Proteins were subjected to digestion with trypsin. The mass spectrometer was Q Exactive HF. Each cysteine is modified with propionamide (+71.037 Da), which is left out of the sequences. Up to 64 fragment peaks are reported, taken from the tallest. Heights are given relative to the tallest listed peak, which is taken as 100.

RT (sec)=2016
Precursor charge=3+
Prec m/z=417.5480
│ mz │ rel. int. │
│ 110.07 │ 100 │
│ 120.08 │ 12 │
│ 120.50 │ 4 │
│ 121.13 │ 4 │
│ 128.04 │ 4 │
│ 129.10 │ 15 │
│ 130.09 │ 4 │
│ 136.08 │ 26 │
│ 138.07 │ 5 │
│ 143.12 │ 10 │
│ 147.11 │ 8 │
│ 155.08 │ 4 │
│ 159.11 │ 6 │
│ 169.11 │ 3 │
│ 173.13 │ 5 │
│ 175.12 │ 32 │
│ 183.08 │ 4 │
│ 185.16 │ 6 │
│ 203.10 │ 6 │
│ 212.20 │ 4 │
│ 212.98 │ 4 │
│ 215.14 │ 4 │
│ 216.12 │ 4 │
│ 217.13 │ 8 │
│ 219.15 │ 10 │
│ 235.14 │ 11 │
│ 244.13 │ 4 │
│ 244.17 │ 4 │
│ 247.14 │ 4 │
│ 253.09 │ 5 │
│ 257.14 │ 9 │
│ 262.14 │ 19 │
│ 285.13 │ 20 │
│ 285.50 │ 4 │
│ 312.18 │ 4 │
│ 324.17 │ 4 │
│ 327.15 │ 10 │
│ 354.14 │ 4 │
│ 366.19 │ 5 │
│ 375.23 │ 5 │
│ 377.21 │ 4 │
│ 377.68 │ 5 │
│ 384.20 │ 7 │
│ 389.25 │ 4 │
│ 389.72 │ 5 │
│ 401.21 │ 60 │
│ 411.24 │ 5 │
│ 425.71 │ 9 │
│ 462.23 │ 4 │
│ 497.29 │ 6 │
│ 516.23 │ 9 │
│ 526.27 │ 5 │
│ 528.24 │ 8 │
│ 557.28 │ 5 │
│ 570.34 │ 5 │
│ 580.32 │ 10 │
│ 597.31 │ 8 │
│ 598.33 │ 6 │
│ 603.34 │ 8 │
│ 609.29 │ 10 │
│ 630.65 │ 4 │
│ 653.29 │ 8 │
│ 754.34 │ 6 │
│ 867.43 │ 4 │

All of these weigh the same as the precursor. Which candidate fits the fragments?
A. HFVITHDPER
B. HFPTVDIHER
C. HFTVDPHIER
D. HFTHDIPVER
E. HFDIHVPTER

Option: A; peptide: HFVITHDPER.

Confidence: very strong, 99%
Fragment assignments: 110.07 -> H immonium; 401.21 -> y3; 175.12 -> y1; 285.13 -> b2; 120.08 -> F immonium; 327.15 -> y5²⁺; 219.15 -> FV-CO internal; 580.32 -> b5-H2O; 516.23 -> y4; 425.71 -> b7²⁺; 257.14 -> a2; 653.29 -> y5; 384.20 -> b3; 598.33 -> b5; 754.34 -> y6; 497.29 -> b4; 377.68 -> y6²⁺; 570.34 -> a5; 366.19 -> b3-H2O; 253.09 -> HD internal; 557.28 -> y9²⁺; 867.43 -> y7; 354.14 -> THD internal; 215.14 -> IT internal; 247.14 -> FV internal